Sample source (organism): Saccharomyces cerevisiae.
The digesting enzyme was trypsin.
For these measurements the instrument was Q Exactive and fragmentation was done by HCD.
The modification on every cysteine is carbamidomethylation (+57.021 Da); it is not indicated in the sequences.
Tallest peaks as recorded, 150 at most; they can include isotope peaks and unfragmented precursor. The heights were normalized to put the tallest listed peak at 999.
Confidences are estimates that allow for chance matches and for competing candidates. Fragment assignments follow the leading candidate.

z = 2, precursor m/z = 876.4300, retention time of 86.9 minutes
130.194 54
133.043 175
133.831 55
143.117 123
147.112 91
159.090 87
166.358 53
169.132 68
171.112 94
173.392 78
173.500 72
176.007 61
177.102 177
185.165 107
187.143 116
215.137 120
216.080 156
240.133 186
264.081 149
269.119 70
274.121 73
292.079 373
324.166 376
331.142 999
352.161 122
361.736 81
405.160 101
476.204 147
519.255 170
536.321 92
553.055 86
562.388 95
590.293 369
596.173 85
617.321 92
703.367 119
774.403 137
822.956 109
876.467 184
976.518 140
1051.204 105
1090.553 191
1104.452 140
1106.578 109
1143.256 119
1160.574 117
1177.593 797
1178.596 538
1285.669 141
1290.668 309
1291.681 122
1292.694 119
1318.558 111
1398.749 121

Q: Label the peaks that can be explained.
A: 147.112 y1 +K | 519.255 y4 +DAW | 590.293 y5 +A | 703.367 y6 +I | 774.403 y7 +A | 976.518 y9 +TT | 1090.553 y10 +N | 1177.593 y11 +S | 1290.668 y12 +L | 171.112 b2 +AV | 331.142 b3 +C | 1160.574 y11-NH3 | 143.117 a2 | 264.081 internal CM-CO | 292.079 internal CM | 405.160 internal CML | 133.043 immonium C(cam) | 159.090 immonium W | 1178.596 y11 M+1 | 1291.681 y12 M+1 | 1292.694 y12 M+2

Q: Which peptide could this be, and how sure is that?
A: AVCMLSNTTAIADAWK (90%)